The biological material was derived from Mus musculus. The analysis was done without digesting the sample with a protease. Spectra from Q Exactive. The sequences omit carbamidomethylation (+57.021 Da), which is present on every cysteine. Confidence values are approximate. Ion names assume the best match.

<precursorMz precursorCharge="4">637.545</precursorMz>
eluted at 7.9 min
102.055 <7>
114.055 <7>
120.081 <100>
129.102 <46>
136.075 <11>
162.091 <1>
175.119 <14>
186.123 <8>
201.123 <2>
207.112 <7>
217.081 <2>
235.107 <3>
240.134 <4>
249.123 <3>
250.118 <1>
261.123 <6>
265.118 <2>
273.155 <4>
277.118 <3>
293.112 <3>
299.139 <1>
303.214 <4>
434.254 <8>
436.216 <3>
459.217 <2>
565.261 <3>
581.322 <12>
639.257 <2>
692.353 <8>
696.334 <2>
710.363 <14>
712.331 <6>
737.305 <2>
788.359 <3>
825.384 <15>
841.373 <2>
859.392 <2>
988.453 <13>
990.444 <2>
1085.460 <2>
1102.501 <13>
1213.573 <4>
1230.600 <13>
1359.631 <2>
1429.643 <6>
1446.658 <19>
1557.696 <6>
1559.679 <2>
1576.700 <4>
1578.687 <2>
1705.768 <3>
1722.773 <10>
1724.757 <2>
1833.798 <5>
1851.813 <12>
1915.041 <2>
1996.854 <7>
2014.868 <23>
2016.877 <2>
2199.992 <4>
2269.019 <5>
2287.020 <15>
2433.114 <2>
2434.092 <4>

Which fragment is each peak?
y1 +R at 175.12; y2 +K at 303.21; y3 +M at 434.25; y4 +F at 581.32; y5 +E at 710.36; y7 +YD at 988.45; y8 +N at 1102.50; y9 +K at 1230.60; y10 +E at 1359.63; y11 +S at 1446.66; y12²⁺ +E at 788.36; y14 +EF at 1851.81; y15 +Y at 2014.87; y17 +GK at 2199.99; y18 +S at 2287.02; y19 +F at 2434.09; b1 +[Acetyl]-A at 114.06; b2 +F at 261.12; b6 at 696.33; b7 +E at 825.38; b13 at 1559.68; b14 +Y at 1722.77; y5-H2O at 692.35; y8-NH3 at 1085.46; y9-NH3 at 1213.57; y11-NH3 at 1429.64; y12-H2O at 1557.70; y14-H2O at 1833.80; y15-H2O at 1996.85; y18-H2O at 2269.02; GK internal at 186.12; FS-CO internal at 207.11; ES internal at 217.08; FS internal at 235.11; EF-CO internal at 249.12; YE-CO internal at 265.12; SGK internal at 273.16; EF internal at 277.12; YE internal at 293.11; SGKY internal at 436.22; SEKN internal at 459.22; immonium E at 102.06; immonium F at 120.08; immonium Y at 136.08

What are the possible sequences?
* [Acetyl]-AFSGKYEFESEKNYDEFMKR: 99%

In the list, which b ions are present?
b1, b2, b6, b7, b13 and b14.